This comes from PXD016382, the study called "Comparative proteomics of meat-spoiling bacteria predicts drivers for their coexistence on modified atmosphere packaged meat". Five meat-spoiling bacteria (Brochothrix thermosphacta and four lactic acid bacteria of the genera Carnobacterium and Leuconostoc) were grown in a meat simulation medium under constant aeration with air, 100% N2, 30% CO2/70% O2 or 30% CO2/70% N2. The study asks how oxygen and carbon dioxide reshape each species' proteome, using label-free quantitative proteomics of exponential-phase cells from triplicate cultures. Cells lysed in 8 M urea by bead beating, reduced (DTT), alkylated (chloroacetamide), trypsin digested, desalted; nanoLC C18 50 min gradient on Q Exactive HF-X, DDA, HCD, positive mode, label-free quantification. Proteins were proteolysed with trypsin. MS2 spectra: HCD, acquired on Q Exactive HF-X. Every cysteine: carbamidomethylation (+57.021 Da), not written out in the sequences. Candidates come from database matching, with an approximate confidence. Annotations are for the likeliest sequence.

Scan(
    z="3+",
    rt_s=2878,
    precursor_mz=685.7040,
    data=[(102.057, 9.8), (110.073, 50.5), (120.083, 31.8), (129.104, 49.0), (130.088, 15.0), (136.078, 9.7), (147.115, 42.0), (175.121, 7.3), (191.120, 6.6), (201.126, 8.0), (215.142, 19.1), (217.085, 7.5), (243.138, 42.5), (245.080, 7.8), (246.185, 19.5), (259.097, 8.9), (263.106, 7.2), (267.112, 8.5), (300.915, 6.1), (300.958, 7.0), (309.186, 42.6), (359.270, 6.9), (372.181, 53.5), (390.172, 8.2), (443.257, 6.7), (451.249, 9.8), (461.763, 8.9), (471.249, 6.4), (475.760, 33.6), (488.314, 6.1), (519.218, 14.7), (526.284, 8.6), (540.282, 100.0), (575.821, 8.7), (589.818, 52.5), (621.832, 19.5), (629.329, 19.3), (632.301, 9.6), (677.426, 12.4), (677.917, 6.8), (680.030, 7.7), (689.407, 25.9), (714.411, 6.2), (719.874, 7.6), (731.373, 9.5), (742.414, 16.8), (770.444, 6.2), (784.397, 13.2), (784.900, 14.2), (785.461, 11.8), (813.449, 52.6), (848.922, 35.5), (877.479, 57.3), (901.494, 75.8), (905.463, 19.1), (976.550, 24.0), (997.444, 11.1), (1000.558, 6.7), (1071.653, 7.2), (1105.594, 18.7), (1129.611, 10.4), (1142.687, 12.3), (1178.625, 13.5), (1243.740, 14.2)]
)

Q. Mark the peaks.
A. y1 = 147.115; y2 = 246.185; y3 = 359.270; y4 = 488.314; y5++ = 309.186; y7 = 877.479; y8 = 976.550; y9 = 1105.594; y10++ = 621.832; b7 = 629.329; b8 = 742.414; b9 = 813.449; b10++ = 475.760; b11++ = 540.282; b12 = 1178.625; b12++ = 589.818; b14++ = 719.874; b15++ = 784.397; b16++ = 848.922; b17++ = 905.463; y1-H2O = 129.104; y1-NH3 = 130.088; a9 = 785.461; parent-NH3+++ = 680.030; internal-EE = 259.097; internal-HE = 267.112; internal-PYE = 390.172; internal-PYEE = 519.218; internal-PYEEL = 632.301; internal-PYEELV = 731.373; imm E = 102.057; imm H = 110.073; imm Y = 136.078; b15++ isotope = 784.900

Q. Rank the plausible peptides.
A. RGAVGGMLAHEVPYEELVK [high]
Probably co-isolated: IEEVPDPVFAQK (2+, m/z 686.37): b2 = 243.138; b3 = 372.181; b4 = 471.249; y6 = 689.407; y8 = 901.494; y9 = 1000.558; y10 = 1129.611